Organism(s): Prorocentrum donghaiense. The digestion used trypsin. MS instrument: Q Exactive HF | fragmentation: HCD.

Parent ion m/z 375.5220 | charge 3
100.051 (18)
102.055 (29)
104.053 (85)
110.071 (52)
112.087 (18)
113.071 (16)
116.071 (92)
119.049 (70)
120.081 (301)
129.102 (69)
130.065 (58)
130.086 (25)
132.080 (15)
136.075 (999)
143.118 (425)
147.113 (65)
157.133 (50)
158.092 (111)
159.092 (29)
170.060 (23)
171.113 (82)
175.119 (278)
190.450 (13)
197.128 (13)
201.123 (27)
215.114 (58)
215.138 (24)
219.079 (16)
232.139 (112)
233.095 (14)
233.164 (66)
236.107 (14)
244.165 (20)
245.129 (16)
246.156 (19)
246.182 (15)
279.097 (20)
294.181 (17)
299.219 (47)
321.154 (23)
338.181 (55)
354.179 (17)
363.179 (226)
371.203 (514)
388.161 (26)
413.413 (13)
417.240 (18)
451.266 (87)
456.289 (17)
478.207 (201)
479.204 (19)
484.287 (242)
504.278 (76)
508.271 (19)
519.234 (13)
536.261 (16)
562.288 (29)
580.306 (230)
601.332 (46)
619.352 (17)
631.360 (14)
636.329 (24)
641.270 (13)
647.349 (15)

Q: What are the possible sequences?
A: RVDLYDMGR [0.99]

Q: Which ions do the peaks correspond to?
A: [(175.119, "y1 +R"), (232.139, "y2 +G"), (363.179, "y3 +M"), (478.207, "y4 +D"), (641.270, "y5 +Y"), (371.203, "b3 +RVD"), (484.287, "b4 +L"), (647.349, "b5 +Y"), (158.092, "y1-NH3"), (215.114, "y2-NH3"), (120.081, "b2-NH3++"), (354.179, "b3-NH3"), (456.289, "a4"), (619.352, "a5"), (279.097, "int(YD)"), (104.053, "immonium M"), (112.087, "immonium R-NH3"), (136.075, "immonium Y")]

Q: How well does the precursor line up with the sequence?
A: m/z calculated: 375.5221. Resulting error: -0.2 ppm.

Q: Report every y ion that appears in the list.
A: y1, y2, y3, y4 and y5.